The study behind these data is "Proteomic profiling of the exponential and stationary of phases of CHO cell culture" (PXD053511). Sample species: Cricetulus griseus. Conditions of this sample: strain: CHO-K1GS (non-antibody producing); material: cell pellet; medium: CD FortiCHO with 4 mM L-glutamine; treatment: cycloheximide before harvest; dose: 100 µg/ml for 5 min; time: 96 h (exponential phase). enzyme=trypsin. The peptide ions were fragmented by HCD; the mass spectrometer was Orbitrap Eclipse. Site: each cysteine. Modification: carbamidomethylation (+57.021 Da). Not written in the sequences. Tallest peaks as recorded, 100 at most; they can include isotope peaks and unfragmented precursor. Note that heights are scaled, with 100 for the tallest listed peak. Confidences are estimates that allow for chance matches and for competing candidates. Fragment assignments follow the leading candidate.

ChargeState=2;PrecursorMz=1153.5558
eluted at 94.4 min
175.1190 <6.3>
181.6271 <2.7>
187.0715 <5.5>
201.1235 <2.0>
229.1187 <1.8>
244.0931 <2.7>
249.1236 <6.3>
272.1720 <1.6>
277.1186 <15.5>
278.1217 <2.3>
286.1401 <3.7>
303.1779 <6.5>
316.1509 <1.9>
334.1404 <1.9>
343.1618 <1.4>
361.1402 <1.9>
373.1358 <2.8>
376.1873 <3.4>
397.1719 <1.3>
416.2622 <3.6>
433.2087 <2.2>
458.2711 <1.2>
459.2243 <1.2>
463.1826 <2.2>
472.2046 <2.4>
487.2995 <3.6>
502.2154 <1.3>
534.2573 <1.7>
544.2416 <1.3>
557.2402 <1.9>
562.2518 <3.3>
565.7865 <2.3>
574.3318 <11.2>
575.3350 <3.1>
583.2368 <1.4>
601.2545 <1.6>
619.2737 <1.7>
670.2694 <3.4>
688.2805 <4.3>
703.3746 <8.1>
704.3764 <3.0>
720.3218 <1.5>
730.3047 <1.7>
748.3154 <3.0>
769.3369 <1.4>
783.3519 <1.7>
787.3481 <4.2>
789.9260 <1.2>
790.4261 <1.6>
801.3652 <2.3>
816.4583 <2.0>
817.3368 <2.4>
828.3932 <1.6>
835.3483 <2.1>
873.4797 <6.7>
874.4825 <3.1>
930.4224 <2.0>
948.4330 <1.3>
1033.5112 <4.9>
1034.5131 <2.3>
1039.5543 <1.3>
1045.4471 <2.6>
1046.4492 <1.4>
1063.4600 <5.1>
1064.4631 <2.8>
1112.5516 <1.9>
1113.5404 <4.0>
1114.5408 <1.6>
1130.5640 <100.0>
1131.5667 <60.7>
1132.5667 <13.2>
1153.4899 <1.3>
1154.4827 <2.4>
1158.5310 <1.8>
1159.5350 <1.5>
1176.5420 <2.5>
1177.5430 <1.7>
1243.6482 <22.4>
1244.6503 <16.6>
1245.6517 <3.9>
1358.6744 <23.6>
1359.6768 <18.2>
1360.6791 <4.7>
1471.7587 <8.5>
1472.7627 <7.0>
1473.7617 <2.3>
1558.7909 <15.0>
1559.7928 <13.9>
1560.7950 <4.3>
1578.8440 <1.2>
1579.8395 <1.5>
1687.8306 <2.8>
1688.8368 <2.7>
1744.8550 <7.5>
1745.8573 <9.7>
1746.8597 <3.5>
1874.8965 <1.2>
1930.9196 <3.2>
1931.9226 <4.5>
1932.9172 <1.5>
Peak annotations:
175.1190 → y1
303.1779 → y2
416.2622 → y3
487.2995 → y4
574.3318 → y5
703.3746 → y6
816.4583 → y7
873.4797 → y8
1033.5112 → y9
1130.5640 → y10
565.7865 → y10++
1243.6482 → y11
1358.6744 → y12
1471.7587 → y13
1558.7909 → y14
1687.8306 → y15
1744.8550 → y16
1930.9196 → y18
277.1186 → b2
376.1873 → b3
433.2087 → b4
562.2518 → b5
619.2737 → b6
748.3154 → b7
835.3483 → b8
948.4330 → b9
1063.4600 → b10
1176.5420 → b11
1112.5516 → y10-H2O
1113.5404 → y10-NH3
544.2416 → b5-H2O
730.3047 → b7-H2O
817.3368 → b8-H2O
930.4224 → b9-H2O
1045.4471 → b10-H2O
1158.5310 → b11-H2O
249.1236 → a2
534.2573 → a5
720.3218 → a7
187.0715 → int(GE)
201.1235 → int(SL)
229.1187 → int(EV)
244.0931 → int(GEG)
286.1401 → int(EVG)
316.1509 → int(SLD)
343.1618 → int(VGEG)
373.1358 → int(GEGE)
557.2402 → int(PCGLE)
278.1217 → b2 isotope
575.3350 → y5 isotope
704.3764 → y6 isotope
874.4825 → y8 isotope
1034.5131 → y9 isotope
1046.4492 → b10-H2O isotope
1064.4631 → b10 isotope
1114.5408 → y10-NH3 isotope
1131.5667 → y10 isotope
1132.5667 → y10 2nd isotope
1159.5350 → b11-H2O isotope
1177.5430 → b11 isotope
1244.6503 → y11 isotope
1245.6517 → y11 2nd isotope
1359.6768 → y12 isotope
1360.6791 → y12 2nd isotope
1472.7627 → y13 isotope
1473.7617 → y13 2nd isotope
1559.7928 → y14 isotope
1560.7950 → y14 2nd isotope
1688.8368 → y15 isotope
1745.8573 → y16 isotope
1746.8597 → y16 2nd isotope
1931.9226 → y18 isotope
1932.9172 → y18 2nd isotope
ID: FEVGEGESLDLPCGLESAIQR
Estimated probability: 0.99
Other candidates: none
Chemical formula: C98H156N26O36S
Precursor mass error: +3.2 ppm
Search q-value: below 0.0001
Residues the ladder does not order: F1-E2